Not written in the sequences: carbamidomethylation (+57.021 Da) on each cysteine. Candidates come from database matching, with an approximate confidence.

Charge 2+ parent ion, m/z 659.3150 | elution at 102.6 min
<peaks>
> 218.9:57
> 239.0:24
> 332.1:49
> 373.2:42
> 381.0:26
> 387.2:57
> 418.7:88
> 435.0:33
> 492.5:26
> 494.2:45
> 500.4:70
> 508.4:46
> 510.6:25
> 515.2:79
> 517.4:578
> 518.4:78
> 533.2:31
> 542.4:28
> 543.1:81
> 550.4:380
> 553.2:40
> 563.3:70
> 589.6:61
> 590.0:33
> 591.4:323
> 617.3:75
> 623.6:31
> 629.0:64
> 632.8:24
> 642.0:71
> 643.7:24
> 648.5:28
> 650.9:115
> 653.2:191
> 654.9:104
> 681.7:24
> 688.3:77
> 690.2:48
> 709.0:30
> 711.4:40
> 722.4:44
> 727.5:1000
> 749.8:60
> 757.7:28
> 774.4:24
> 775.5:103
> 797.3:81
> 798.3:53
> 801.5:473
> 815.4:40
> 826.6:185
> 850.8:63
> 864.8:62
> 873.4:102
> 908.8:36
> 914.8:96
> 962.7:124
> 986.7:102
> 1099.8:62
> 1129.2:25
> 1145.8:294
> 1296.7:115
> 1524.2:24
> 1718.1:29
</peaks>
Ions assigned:
m/z 517.4: y5
m/z 727.5: y7
m/z 826.6: y8
m/z 986.7: y9
m/z 1099.8: y10
m/z 550.4: y10++
m/z 332.1: b3
m/z 591.4: b5
m/z 688.3: b6
m/z 801.5: b7
m/z 500.4: y5-NH3
m/z 563.3: a5
m/z 518.4: y5 isotope
Peptide candidates:
1) SMLCVPIPSGEK (prob. 0.99)
Modified residues: only the fixed ones; Monoisotopic mass: 1316.6468 Da; Error: -23.8 ppm; Intensity explained: 53%; Bond coverage: 6 of 11; Protein match: GAF sensor domain-containing protein (dnl_32670, A0A975B8W6); Residues: 276-287; Taxon: Desulfonema limicola; Measured neutral mass: 1316.615 Da

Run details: Derived from Desulfonema limicola str. Jadebusen. Cell pellets lysed in urea/thiourea buffer, reduced, alkylated, trypsin in-solution digest; 1 µg peptides on nanoRSLC trap plus 25 cm C18 column, 240-min gradient, captive spray ESI positive, amaZon speed ETD ion trap, top-20 MS/MS. Enzyme used for proteolysis: trypsin. Acquired on Bruker Daltonics amaZon series. Fragments were measured at unit resolution, so match them within 0.5 m/z.